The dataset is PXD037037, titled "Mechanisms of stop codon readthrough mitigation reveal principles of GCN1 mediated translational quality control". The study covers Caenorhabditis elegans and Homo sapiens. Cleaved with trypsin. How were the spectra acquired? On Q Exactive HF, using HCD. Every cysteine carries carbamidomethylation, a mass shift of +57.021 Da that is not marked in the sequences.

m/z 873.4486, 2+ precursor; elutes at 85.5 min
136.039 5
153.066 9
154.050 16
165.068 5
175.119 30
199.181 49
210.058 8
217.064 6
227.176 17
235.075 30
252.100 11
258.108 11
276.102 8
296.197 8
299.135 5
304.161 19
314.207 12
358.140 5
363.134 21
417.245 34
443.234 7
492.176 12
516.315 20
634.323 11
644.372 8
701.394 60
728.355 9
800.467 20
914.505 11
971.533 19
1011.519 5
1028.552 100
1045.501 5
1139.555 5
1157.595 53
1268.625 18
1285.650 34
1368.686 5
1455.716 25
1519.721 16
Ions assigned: y1 175.119, a2 199.181, internal-SM[Oxidation]-H2O 217.064, b2 227.176, internal-SM[Oxidation] 235.075, internal-QE 258.108, internal-M[Oxidation]Q 276.102, b3-H2O 296.197, y2 304.161, b3 314.207, internal-SM[Oxidation]Q 363.134, y3 417.245, b4-H2O 443.234, internal-SM[Oxidation]QE 492.176, y4 516.315, y12-H2O^2+ 634.323, y5 644.372, y6 701.394, y7 800.467, y8 914.505, y9 971.533, y10-NH3 1011.519, y10 1028.552, b10 1045.501, y11 1157.595, y12-NH3 1268.625, y12 1285.650, y13-CH4SO 1368.686, y14-CH4SO 1455.716, y14 1519.721
Candidate: IISM[Oxidation]QEGGNVGQVLER (very high, 99%)
Molecular formula: C72H124N22O26S
Explained intensity: 90%
Backbone bonds with an ion: 14 of 15
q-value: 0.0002
Order not fixed by the main ion series: none